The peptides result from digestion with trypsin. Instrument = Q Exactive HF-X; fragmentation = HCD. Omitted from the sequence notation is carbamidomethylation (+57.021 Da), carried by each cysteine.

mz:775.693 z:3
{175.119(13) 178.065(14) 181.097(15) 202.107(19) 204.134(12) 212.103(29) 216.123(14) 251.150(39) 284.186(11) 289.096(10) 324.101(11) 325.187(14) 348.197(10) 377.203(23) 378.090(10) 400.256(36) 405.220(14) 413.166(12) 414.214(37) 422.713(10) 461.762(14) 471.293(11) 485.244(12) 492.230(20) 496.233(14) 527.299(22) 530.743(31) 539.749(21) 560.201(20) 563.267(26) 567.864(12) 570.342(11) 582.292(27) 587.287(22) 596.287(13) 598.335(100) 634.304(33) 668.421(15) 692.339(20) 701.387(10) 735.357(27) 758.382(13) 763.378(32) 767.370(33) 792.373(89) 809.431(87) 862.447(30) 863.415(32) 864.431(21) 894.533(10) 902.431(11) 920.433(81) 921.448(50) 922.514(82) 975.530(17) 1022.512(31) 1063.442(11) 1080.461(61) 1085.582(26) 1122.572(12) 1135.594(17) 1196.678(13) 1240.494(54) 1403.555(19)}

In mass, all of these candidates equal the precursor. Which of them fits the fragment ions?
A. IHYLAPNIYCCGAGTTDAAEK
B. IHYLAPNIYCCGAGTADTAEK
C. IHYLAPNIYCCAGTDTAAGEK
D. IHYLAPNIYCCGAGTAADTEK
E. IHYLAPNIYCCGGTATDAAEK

Answer: D, IHYLAPNIYCCGAGTAADTEK.

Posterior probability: 99%
Fragment assignments: 212.103 -> internal-PN; 251.150 -> b2; 289.096 -> internal-CGA; 324.101 -> internal-YC; 325.187 -> internal-PNI; 348.197 -> b6^2; 377.203 -> y3; 378.090 -> internal-CCG; 405.220 -> b7^2; 414.214 -> b3; 461.762 -> b8^2; 492.230 -> y4; 527.299 -> b4; 563.267 -> y5; 570.342 -> a5; 598.335 -> b5; 634.304 -> y6; 735.357 -> y7; 792.373 -> y8; 809.431 -> b7; 863.415 -> y9; 920.433 -> y10; 922.514 -> b8; 1063.442 -> y11-NH3; 1080.461 -> y11; 1085.582 -> b9; 1240.494 -> y12; 1403.555 -> y13
Looks chimeric with: HLGHHYVM[Oxidation]SLLTGYTEAPVGK/3 at m/z 776.06, with 204.134 -> y2; 400.256 -> y4; 471.293 -> y5; 582.292 -> b5; 701.387 -> y7; 1022.512 -> y10; 1135.594 -> y11